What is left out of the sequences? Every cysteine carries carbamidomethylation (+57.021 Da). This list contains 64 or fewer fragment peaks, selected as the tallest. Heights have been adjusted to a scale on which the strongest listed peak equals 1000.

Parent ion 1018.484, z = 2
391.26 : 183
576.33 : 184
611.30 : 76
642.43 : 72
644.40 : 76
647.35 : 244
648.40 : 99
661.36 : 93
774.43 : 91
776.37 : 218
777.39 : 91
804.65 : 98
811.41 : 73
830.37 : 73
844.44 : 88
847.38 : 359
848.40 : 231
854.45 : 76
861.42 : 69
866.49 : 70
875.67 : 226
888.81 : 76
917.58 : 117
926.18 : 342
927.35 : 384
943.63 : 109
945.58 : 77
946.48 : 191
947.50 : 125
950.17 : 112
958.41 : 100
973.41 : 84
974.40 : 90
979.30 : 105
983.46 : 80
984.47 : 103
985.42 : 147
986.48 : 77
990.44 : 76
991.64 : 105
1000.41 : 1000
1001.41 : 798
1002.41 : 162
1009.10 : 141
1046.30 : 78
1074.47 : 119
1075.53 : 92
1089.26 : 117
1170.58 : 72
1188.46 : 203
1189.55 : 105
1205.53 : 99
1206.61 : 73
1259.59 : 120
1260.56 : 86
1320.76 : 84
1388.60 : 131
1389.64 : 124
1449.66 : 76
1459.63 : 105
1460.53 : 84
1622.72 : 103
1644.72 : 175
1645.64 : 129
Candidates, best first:
1) AITQGDEDMQVAEAGQPFK as its M+1 isotope: 0.90
Mods: none
Elemental formula: C86H135N23O32S
Theoretical neutral mass: 2033.9364 Da
Intensity explained: 49%
Observed mass: 2034.953 Da (M+1 peak)
Residues whose order the peaks leave open: A1-I2, G5-D6, G15-Q16, P17-K19
Fragment ions: y8 (847.38) | y17²⁺ (926.18) | y6 (647.35) | y8 isotope (848.40) | y16²⁺ (875.67) | y7 (776.37) | b11 (1188.46) | y9 (946.48) | y5 (576.33) | y3 (391.26) | b16 (1644.72) | parent-H2O²⁺ (1009.10) | b13 (1388.60) | b16 isotope (1645.64) | y9 isotope (947.50) | b13 isotope (1389.64) | b12 (1259.59) | y10 (1074.47) | b14 (1459.63) | b11 isotope (1189.55) | y6 isotope (648.40) | y11 (1205.53) | y10 isotope (1075.53) | y7 isotope (777.39) | b12 isotope (1260.56) | b14 isotope (1460.53) | y12 (1320.76) | y13 (1449.66) | y15²⁺ (811.41) | y11 isotope (1206.61) | b11-H2O (1170.58) | y16-H2O²⁺ (866.49)

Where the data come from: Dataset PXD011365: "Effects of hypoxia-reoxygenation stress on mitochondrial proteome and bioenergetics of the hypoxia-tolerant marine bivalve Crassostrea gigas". Sample: Magallana gigas. Recorded for this sample: material: gill mitochondria; extract: phosphoprotein-enriched mitochondrial proteins. The digesting enzyme was trypsin. Fragment tolerance: 0.5 m/z.